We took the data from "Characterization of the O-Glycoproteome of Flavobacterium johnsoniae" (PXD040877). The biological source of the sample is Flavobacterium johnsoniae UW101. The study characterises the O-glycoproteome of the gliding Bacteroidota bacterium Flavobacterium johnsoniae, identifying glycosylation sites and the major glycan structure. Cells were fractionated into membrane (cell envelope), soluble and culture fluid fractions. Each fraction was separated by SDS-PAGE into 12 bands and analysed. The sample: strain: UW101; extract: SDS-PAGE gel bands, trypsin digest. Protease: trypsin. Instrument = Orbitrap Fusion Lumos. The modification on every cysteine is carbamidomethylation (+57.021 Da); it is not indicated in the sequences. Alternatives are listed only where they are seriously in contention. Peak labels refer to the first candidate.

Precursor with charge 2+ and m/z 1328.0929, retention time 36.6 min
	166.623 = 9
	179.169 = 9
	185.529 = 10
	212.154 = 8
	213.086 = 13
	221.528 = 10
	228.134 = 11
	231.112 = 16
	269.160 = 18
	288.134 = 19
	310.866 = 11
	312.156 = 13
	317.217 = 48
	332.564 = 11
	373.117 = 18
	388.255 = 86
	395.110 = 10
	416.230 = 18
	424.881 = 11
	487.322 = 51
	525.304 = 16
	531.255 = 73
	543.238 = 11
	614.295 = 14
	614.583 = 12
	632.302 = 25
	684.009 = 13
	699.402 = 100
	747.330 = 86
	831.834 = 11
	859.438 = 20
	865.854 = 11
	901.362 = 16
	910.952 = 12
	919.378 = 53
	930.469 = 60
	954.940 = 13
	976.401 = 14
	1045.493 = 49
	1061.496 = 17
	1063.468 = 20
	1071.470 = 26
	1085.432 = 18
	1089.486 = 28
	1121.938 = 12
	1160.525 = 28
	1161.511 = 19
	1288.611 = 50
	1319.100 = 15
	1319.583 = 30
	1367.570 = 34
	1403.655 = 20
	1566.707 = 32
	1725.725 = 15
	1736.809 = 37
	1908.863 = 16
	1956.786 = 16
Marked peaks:
| m/z | ion |
|---|---|
| 317.217 | y3 +GLK |
| 388.255 | y4 +A |
| 487.322 | y5 +V |
| 699.402 | y7 +PD |
| 859.438 | y8 +C |
| 930.469 | y9 +A |
| 1045.493 | y10 +D |
| 1160.525 | y11 +D |
| 1288.611 | y12 +K |
| 1403.655 | y13 +D |
| 1566.707 | y14 +Y |
| 1736.809 | y16 +GI |
| 1908.863 | y18 +GD |
| 954.940 | y18 2+ |
| 231.112 | b2 +[Delta:H(2)C(2)]-FG |
| 288.134 | b3 +G |
| 416.230 | b4 +K |
| 531.255 | b5 +D |
| 632.302 | b6 +T |
| 747.330 | b7 +D |
| 919.378 | b9 +GD |
| 976.401 | b10 +G |
| 1089.486 | b11 +I |
| 1367.570 | b13 +YD |
| 1725.725 | b16 +KDD |
| 1956.786 | b18 +AC |
| 614.295 | b6-H2O |
| 901.362 | b9-H2O |
| 1071.470 | b11-H2O |
| 1319.100 | precursor-H2O 2+ |
| 1319.583 | precursor-NH3 2+ |
| 213.086 | PD internal |
| 228.134 | VAG internal |
| 312.156 | PDV internal |
| 373.117 | CPD internal |
Putative peptide: [Delta:H(2)C(2)]-FGGKDTDGDGIYDKDDACPDVAGLK, probability 90%
Modified residues: an acetaldehyde adduct on the N-terminus; Calculated mass: 2654.1806 Da; Precursor mass error: -3.5 ppm; Intensity explained: 81%; Cleavages seen: 19 of 24; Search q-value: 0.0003; Organism: Flavobacterium johnsoniae; Observed mass: 2654.171 Da; Stretches of unproven order: F1-G2, G8-D9, P19-D20, G23-K25